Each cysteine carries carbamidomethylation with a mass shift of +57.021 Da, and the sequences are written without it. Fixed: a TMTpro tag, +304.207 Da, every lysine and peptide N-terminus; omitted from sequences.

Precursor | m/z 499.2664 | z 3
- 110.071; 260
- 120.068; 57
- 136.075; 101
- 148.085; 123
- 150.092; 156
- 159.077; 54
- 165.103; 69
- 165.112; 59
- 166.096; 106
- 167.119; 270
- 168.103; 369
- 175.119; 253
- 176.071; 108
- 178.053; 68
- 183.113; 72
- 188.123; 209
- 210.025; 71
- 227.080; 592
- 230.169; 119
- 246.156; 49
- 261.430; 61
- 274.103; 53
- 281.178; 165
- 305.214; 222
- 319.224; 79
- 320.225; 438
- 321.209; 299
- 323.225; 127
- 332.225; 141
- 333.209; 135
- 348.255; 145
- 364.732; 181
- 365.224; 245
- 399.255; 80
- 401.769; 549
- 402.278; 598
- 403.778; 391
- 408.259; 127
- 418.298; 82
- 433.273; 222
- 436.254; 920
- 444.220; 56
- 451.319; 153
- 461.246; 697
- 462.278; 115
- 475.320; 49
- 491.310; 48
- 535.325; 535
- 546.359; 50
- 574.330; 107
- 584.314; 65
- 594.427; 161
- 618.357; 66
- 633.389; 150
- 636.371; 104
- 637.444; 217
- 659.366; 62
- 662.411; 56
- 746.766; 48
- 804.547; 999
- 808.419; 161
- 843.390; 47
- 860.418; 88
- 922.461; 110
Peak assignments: 436.254: b1, 461.246: y4, 535.325: b2, 175.119: y1, 305.214: whole tag, 808.419: b5, 408.259: a1, 922.461: b6, 574.330: y5, 636.371: b3, 860.418: y8, 618.357: b3-H2O, 444.220: y4-NH3, 274.103: internal TGD, 246.156: y2, 843.390: y8-NH3
Top candidate: MVTGDNINTAR
Probability correct: 0.99
Modified residues: only the fixed ones
Monoisotopic mass: 1494.7785 Da
Precursor error: -0.8 ppm
Matched intensity: 29%
Bonds covered: 8 of 10
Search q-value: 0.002
Order not fixed by the main ion series: G4-D5, N8-T9

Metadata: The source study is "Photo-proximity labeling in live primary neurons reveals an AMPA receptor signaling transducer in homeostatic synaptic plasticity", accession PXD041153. Sample source (organism): Rattus norvegicus. Sample conditions: material: primary neurons. Proteins were cut into peptides with trypsin. Instrument: Orbitrap Exploris 480. Charge deconvolution was applied to those fragments whose charge was readable.